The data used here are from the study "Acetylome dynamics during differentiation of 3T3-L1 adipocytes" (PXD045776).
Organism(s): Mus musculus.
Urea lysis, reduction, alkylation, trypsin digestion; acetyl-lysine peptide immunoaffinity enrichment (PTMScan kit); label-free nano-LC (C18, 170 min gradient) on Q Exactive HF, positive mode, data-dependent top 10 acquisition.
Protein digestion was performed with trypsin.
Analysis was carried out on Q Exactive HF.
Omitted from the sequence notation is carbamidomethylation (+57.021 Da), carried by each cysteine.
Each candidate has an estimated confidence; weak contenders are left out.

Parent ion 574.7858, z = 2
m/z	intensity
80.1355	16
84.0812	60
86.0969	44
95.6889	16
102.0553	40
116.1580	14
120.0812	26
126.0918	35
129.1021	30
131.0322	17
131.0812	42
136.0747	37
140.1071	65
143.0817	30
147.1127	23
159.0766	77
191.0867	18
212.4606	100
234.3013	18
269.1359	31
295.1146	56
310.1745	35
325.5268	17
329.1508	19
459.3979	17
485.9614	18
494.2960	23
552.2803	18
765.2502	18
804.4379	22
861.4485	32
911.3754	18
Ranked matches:
1) TGEGFYK(+56.03)YK 90%
Modifications: propionylation on K7
Elemental formula: C55H77N11O16
Backbone bonds with an ion: 6 of 8
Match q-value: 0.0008
From protein: Hydroxyacyl-coenzyme A dehydrogenase, mitochondrial (Hadh, Q61425)
Location: 306-314
Organism: Mus musculus
Order taken from the database: T1-G2, F5-Y6
Marked peaks:
* 84.0812 = imm(K-NH3)
* 102.0553 = imm(E)
* 120.0812 = imm(F)
* 129.1021 = y1-H2O
* 131.0812 = a2
* 136.0747 = imm(Y)
* 147.1127 = y1
* 159.0766 = b2
* 310.1745 = y2
* 494.2960 = y3
* 552.2803 = int GFYK(+56.03)
* 804.4379 = y5
* 861.4485 = y6